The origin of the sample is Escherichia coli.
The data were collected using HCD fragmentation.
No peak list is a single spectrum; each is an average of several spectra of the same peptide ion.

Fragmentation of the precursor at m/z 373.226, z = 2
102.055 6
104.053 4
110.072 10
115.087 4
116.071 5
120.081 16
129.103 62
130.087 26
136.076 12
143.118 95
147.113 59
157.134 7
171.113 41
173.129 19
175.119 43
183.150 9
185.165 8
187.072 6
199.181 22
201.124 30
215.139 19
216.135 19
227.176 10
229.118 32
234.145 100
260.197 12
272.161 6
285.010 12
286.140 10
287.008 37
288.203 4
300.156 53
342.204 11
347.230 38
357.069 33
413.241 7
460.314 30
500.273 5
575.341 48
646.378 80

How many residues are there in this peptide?
7 residues.

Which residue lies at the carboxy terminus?
Lysine, symbol K.

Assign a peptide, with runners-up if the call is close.
VADLLSK (prob. 99%)

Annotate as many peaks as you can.
ion	m/z
y1-18	129.10
y1-17	130.09
a2	143.12
y1	147.11
b2	171.11
LS-28 internal	173.13
AD internal	187.07
LL-28 internal	199.18
LS internal	201.12
y2-18	216.14
LL internal	227.18
DL internal	229.12
y2	234.15
b3	286.14
ADL internal	300.16
DLL internal	342.20
y3	347.23
ADLL internal	413.24
y4	460.31
y5	575.34
y6	646.38

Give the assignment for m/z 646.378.
Ion: y6. m/z: 646.378. Corresponds to the last 6 residues (ADLLSK), charge 1+.

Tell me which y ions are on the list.
y1, y2, y3, y4, y5 and y6.

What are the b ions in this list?
b2 and b3.